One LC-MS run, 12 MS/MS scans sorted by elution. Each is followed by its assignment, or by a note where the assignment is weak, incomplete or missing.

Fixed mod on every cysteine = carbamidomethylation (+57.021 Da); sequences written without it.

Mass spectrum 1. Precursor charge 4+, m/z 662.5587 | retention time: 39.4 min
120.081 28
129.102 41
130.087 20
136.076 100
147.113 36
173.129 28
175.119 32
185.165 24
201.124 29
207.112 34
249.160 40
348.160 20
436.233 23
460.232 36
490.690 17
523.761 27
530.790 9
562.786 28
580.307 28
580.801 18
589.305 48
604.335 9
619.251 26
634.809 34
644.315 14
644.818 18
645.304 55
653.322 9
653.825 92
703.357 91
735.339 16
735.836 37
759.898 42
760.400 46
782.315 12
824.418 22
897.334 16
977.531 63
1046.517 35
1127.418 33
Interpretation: DGQDHTQDTELVETRPAGDGTFQK isolated at M+2 (prob. 0.90)
Explained peaks: Imm-F 120.08; y1-H2O 129.10; y1-NH3 130.09; y1 147.11; b9-H2O++ 490.69; y5 580.31; y11++ 589.31; y12-H2O++ 644.82; y12-NH3++ 645.30; y12++ 653.83; y13++ 703.36; y7-NH3 735.34; y14++ 759.90; y14++ iso1 760.40; b7 782.32; y15++ 824.42; b8 897.33; b10 1127.42

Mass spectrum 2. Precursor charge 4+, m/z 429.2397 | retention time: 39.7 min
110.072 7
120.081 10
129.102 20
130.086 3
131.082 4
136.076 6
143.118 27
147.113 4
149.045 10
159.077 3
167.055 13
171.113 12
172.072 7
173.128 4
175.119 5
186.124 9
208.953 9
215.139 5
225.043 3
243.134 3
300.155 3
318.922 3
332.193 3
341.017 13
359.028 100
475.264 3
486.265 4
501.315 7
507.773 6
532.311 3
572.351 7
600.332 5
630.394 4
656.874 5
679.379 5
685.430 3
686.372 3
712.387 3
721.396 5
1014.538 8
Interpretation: TGIELGKPTHFTVNAK isolated at M+1 (prob. 0.99)
Explained peaks: Imm-H 110.07; Imm-F 120.08; y1-H2O 129.10; y1-NH3 130.09; a2 131.08; y1 147.11; b2 159.08; int. GIE 300.16; y3 332.19; y9++ 507.77; y5 532.31; y11++ 600.33; y12++ 656.87; y6 679.38; y13-H2O++ 712.39; y13++ 721.40; y9 1014.54

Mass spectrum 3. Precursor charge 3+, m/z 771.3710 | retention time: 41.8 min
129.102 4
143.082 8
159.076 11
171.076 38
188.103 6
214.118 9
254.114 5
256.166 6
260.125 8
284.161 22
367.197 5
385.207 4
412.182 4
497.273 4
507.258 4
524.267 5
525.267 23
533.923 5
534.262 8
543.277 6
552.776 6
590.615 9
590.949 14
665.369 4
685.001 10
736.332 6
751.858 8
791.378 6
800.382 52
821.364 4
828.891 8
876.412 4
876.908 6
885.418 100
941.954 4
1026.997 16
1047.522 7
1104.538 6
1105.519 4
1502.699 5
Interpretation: TGTP(+15.99)GLP(+15.99)GPP(+15.99)GPMGPP(+15.99)GDRGFTGK (prob. 0.25); else TGTP(+15.99)GLP(+15.99)GPPGPM(+15.99)GPP(+15.99)GDRGFTGK (prob. 0.05)
Same sequence; the site is what is uncertain.
Explained peaks, taking the likeliest candidate: y1-H2O 129.10; int. P(+15.99)G-CO 143.08; b2 159.08; int. P(+15.99)G 171.08; b3 260.13; int. P(+15.99)GL 284.16; int. TP(+15.99)GL 385.21; b5-H2O 412.18; y10++ 524.27; b6-H2O 525.27; b6 543.28; y11++ 552.78; y6 665.37; y21+++ 685.00; y15++ 751.86; y16-H2O++ 791.38; y16++ 800.38; y17++ 828.89; y18-H2O++ 876.41; y18-NH3++ 876.91; y18++ 885.42; y19++ 941.95; y21++ 1027.00; y10 1047.52; y11 1104.54; y15 1502.70

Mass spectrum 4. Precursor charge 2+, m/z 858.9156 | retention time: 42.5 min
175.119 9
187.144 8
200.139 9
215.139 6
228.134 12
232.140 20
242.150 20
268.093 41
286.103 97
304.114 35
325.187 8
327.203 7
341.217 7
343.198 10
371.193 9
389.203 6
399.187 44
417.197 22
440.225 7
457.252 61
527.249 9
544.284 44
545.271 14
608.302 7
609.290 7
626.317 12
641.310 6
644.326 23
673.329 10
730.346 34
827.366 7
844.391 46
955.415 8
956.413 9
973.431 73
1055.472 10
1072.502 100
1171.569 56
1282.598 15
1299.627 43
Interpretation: DSTIQVVENGESPQGR isolated at M+1 (prob. 0.99)
Explained peaks: y1 175.12; int. TI-CO 187.14; int. QV-CO 200.14; int. TI 215.14; int. QV 228.13; y2 232.14; int. IQ 242.15; b3-H2O 286.10; b3 304.11; int. TIQ-H2O 325.19; int. QVV 327.20; int. IQV 341.22; int. TIQ 343.20; a4 389.20; b4-H2O 399.19; b4 417.20; y4-NH3 440.23; y4 457.25; b5-H2O 527.25; y5 544.28; b6-H2O 626.32; y12-H2O++ 641.31; b6 644.33; y6 673.33; y7 730.35; y8-NH3 827.37; y8 844.39; y9-H2O 955.42; y9-NH3 956.41; y9 973.43; y10-NH3 1055.47; y10 1072.50; y11 1171.57; y12-NH3 1282.60; y12 1299.63

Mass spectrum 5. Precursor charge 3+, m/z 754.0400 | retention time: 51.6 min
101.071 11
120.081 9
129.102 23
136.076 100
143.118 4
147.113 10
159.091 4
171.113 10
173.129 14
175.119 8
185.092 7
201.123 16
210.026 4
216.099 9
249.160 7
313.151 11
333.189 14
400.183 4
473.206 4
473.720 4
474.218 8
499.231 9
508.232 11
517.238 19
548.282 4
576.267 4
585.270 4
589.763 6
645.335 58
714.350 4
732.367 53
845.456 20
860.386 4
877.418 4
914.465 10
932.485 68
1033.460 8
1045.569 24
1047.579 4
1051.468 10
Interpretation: QSNNKYAASSYLSLSPSQWK isolated at M+1 (prob. 0.99)
Explained peaks: a1 101.07; y1-H2O 129.10; Imm-Y 136.08; y1 147.11; Imm-W 159.09; int. LS-CO 173.13; int. SP 185.09; int. LS 201.12; b2 216.10; int. PSQ 313.15; y2 333.19; int. SPSQ 400.18; b9-H2O++ 473.72; b9-NH3++ 474.22; int. PSQW 499.23; b10-H2O++ 517.24; y4 548.28; y5 645.34; y6-H2O 714.35; y6 732.37; y7 845.46; b8-NH3 860.39; b8 877.42; y8-H2O 914.47; y8 932.49; y9 1045.57

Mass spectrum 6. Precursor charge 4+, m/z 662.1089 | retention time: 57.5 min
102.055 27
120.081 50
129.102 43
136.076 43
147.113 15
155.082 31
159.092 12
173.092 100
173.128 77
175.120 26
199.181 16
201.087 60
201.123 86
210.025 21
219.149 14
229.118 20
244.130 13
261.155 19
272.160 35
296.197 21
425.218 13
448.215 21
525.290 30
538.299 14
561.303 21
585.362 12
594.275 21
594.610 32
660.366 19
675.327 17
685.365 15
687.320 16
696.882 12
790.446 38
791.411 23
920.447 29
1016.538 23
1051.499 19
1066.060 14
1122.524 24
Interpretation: AELSLVFVDKPEKADTLLEGVENK isolated at M+1 (prob. 0.90)
Explained peaks: Imm-E 102.06; Imm-F 120.08; y1-H2O 129.10; y1 147.11; a2 173.09; b2 201.09; y2-NH3 244.13; y2 261.16; y6 675.33; y18++ 1016.54; y19++ 1066.06

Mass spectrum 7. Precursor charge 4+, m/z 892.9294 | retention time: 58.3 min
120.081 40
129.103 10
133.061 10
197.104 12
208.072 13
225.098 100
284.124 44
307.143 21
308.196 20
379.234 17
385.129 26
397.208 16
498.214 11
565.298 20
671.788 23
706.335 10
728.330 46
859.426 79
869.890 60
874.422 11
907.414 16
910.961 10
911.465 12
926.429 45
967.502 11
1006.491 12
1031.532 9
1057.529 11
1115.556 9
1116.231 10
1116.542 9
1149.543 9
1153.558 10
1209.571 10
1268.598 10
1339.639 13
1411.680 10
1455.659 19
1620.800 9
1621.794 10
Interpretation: SHCISEVERDELPADLPPLAADFVEDKEVCK (prob. 0.40)
Explained peaks: Imm-F 120.08; y1-H2O 129.10; a2 197.10; b2 225.10; b5-H2O++ 284.12; y2 307.14; int. LPP 308.20; int. PPLA 379.23; b3 385.13; int. LPAD 397.21; b4 498.21; int. PPLAAD 565.30; b11++ 671.79; b12++ 728.33; y15++ 859.43; b15++ 869.89; y7 907.41; b16++ 926.43; y8 1006.49; y19++ 1057.53; b20++ 1115.56; y9 1153.56; y10 1268.60; y11 1339.64; b12 1455.66; y14 1620.80; y14 iso1 1621.79

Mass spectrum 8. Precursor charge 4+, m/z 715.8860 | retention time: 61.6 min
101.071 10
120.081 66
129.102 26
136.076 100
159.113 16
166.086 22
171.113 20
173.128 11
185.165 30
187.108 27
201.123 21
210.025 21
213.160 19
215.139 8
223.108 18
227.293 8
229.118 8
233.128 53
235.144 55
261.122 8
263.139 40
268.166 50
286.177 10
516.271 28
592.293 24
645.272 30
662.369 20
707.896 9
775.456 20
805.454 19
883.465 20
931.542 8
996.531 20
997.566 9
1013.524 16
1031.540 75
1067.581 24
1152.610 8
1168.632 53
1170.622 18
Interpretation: VSVIVETVYTHVLQPYPTQITQSEK isolated at M+1 (prob. 0.60)
Explained peaks: Imm-Q 101.07; y1-H2O 129.10; Imm-Y 136.08; a2 159.11; b2 187.11; b3-H2O 268.17; b3 286.18; y9++ 516.27; y5 592.29; y9-H2O 1013.52; y9 1031.54

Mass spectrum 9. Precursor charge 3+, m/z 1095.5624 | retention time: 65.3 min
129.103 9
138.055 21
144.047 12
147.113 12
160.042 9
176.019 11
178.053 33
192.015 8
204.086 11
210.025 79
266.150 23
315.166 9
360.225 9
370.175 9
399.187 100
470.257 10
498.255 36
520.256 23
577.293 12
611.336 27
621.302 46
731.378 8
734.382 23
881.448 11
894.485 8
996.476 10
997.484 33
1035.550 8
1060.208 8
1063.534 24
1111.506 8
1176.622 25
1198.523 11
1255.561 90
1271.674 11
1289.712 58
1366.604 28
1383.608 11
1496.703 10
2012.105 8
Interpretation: EGKYVATSQVLLPSVDVLQGSDDFLTCNVK isolated at M+2 (prob. 0.99)
Explained peaks: y1-H2O 129.10; y1 147.11; b3 315.17; y3 360.23; int. PSVD 399.19; int. PSVDV 498.26; y4 520.26; b5 577.29; int. PSVDVL 611.34; y5 621.30; b7-H2O 731.38; y6 734.38; y7 881.45; y8 996.48; y18++ 997.48; a10 1035.55; b10 1063.53; y9 1111.51; b11 1176.62; y10 1198.52; y11 1255.56; b12-H2O 1271.67; b12 1289.71; y12-NH3 1366.60; y12 1383.61; y13 1496.70

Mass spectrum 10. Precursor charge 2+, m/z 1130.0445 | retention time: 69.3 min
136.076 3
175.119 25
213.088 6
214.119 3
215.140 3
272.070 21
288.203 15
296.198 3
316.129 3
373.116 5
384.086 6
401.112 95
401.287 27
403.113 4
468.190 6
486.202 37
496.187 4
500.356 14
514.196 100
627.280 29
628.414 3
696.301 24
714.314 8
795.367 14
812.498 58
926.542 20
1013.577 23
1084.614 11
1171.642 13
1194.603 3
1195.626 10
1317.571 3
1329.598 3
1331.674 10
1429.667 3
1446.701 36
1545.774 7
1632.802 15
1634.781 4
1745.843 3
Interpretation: CQ(-17.03)EILSVDCSASNPSQVLLR (prob. 0.75)
Explained peaks: y1 175.12; b2 272.07; y2 288.20; a3 373.12; b3-NH3 384.09; b3 401.11; y3 401.29; a4 486.20; b4-H2O 496.19; y4 500.36; b4 514.20; b5 627.28; y5 628.41; b6-H2O 696.30; b6 714.31; b7-H2O 795.37; y7 812.50; y8 926.54; y9 1013.58; y10 1084.61; y11 1171.64; y12 1331.67; y13-NH3 1429.67; y13 1446.70; y14 1545.77; y15 1632.80

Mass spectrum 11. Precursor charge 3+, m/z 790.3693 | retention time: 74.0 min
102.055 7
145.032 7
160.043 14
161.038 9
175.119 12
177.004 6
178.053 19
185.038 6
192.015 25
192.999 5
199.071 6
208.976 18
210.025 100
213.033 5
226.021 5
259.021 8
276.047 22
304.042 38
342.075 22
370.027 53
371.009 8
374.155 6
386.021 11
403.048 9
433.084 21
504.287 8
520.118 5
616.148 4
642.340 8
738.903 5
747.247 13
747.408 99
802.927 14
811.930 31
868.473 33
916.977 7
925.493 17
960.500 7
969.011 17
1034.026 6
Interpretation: no reliable match

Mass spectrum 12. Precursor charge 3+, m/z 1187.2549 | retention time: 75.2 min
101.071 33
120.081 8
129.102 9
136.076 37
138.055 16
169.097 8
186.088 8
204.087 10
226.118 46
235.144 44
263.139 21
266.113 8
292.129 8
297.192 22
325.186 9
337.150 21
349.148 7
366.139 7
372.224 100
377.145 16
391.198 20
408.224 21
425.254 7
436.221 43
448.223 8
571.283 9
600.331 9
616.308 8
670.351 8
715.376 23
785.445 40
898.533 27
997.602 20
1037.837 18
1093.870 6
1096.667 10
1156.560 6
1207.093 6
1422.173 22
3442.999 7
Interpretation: VYQGPAVGSADTTFTLSDEDFMEVVLGKLDPQK isolated at M+2 (prob. 0.90)
Explained peaks: Imm-Q 101.07; Imm-F 120.08; y1-H2O 129.10; Imm-Y 136.08; int. PA 169.10; int. QG 186.09; int. PQ 226.12; a2 235.14; b2 263.14; int. YQ 292.13; int. GPAV 325.19; int. YQG 349.15; y3 372.22; b3 391.20; b4 448.22; y5 600.33; b6 616.31; b7 715.38; y7 785.45; y8 898.53; y9 997.60; y10 1096.67; y26++ 1422.17

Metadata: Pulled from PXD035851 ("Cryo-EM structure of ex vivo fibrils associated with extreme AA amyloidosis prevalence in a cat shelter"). The sample was taken from Felis catus. AA amyloid fibrils were extracted post-mortem from the kidney of a domestic short hair cat that died of renal failure in a shelter with high AA amyloidosis prevalence. The fibril extract was analysed by cryo-EM for structure and by LC-MS/MS to identify the fibril protein (serum amyloid A). There is a single proteomics run and no comparison groups. Kidney amyloid fibrils extracted by collagenase digestion, Tris-EDTA homogenisation and water extraction; urea/DTT solubilised, alkylated, trypsin digested, C18 cleanup; nanoLC C18 70 min gradient, Q Exactive positive mode, top-10 HCD DDA. Experimental condition: strain: domestic short hair; material: kidney; health: AA amyloidosis with renal failure; setting: animal shelter. enzyme=trypsin. Acquisition details: instrument Q Exactive, fragmentation HCD.